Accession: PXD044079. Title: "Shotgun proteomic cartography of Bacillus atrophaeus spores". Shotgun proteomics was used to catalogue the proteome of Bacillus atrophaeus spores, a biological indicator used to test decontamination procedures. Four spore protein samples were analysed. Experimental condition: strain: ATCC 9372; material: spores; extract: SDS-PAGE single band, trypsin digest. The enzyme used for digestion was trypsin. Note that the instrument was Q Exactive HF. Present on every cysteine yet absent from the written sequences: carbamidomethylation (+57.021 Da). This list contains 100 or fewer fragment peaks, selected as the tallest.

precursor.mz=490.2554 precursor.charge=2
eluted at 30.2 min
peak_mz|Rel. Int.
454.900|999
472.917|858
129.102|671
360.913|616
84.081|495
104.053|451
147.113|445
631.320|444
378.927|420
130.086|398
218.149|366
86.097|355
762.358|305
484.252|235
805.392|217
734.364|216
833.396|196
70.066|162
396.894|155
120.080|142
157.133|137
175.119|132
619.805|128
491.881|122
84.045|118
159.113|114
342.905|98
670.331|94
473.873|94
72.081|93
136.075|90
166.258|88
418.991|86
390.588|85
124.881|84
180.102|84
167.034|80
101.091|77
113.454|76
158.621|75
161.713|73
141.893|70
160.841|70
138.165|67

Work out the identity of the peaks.
| m/z | ion |
|---|---|
| 147.113 | y1 |
| 218.149 | y2 |
| 484.252 | b4 |
| 631.320 | b5 |
| 762.358 | b6 |
| 833.396 | b7 |
| 129.102 | y1-H2O |
| 130.086 | y1-NH3 |
| 805.392 | y7-H2O |
| 734.364 | a6 |
| 70.066 | P immonium |
| 84.045 | E-H2O immonium |
| 84.081 | K-NH3 immonium |
| 104.053 | M immonium |
| 120.080 | F immonium |

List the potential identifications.
RTPEFMAK [confident]